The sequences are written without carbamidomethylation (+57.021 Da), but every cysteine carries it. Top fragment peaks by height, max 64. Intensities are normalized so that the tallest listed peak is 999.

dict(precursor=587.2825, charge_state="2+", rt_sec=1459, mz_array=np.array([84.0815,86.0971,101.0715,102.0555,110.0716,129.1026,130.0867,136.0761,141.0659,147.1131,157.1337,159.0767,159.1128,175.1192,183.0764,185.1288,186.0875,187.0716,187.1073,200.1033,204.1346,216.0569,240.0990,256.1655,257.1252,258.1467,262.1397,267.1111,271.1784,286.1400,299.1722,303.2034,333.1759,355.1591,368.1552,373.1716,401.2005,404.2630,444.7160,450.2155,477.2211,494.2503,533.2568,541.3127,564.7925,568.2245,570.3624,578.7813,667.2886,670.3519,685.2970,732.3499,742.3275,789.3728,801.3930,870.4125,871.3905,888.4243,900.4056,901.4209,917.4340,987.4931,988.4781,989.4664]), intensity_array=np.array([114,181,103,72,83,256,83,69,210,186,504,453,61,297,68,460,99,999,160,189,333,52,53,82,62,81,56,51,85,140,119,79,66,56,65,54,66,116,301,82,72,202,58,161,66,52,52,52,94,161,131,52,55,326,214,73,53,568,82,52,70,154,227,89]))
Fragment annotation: {"147.1131": "y(1) +K", "204.1346": "y(2) +G", "303.2034": "y(3) +V", "541.3127": "y(5) +HT", "670.3519": "y(6) +E", "801.3930": "y(7) +M", "401.2005": "y(7) 2+", "888.4243": "y(8) +S", "444.7160": "y(8) 2+", "987.4931": "y(9) +V", "494.2503": "y(9) 2+", "187.0716": "b(2) +GE", "286.1400": "b(3) +V", "373.1716": "b(4) +S", "129.1026": "y(1)-H2O", "130.0867": "y(1)-NH3", "187.1073": "y(2)-NH3", "870.4125": "y(8)-H2O", "871.3905": "y(8)-NH3", "355.1591": "b(4)-H2O", "159.0767": "a(2)", "258.1467": "a(3)", "267.1111": "internal EH", "368.1552": "internal EHT", "84.0815": "imm(K-NH3)", "102.0555": "imm(E)", "110.0716": "imm(H)"}
Top hit: GEVSMEHTVGK (99%)
Formula: C48H80N14O18S; Precursor mass error: +0.7 ppm; Share of listed intensity explained: 53%; Protein's organism: Ectocarpus siliculosus
Probable co-eluting peptide: ALAQGAQEAADK, 2+, precursor 586.80. Ions: b(2) 185.1288, b(3) 256.1655, y(2) 262.1397, y(3) 333.1759, y(5) 533.2568, y(7) 732.3499, y(8) 789.3728, y(9) 917.4340

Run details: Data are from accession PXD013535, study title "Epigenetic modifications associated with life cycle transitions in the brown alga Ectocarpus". Sample from Ectocarpus siliculosus. Recorded for this sample: strain: Ec32; material: histones from isolated nuclei; extract: acid-extracted histones, SDS-PAGE gel band, protease digest. Proteolysis: trypsin. Mass spectrometer Q Exactive HF-X, fragmentation HCD.